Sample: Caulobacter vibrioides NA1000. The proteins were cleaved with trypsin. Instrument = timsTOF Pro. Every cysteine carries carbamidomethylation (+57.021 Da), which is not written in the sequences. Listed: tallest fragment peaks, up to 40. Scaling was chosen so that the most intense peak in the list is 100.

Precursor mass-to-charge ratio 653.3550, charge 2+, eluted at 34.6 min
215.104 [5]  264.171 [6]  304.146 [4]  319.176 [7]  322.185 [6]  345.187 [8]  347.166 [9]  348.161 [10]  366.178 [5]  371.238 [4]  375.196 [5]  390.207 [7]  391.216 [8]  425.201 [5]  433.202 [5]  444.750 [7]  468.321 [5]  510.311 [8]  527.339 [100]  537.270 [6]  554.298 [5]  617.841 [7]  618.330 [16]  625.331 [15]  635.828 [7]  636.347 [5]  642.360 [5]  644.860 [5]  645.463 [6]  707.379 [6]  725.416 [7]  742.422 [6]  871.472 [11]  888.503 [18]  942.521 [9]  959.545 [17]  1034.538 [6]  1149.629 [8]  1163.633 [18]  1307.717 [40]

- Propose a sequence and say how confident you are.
  AAGFAFVDVRPR
ID confidence: 99%
Other candidates: n/a

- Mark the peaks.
  a_4 319.176, b_4 347.166, internal FAF 366.178, y_7++ 444.750, y_4-NH3 510.311, y_4 527.339, y_11++ 617.841, y_5-NH3 625.331, y_5 642.360, y_7-NH3 871.472, y_7 888.503, y_8-NH3 942.521, y_8 959.545, b_10 1034.538, y_10 1163.633

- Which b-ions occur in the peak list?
  b4 and b10.

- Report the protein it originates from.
  Outer membrane protein assembly factor BamA (bamA, A0A0H3C9L0), residues 330 to 341.

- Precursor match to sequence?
  The theoretical value, m/z 653.3568, yields a relative error of -2.7 ppm.

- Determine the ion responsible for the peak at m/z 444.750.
  At m/z 444.750: y_7++, corresponding to the last 7 residues (FVDVRPR), charge 2+.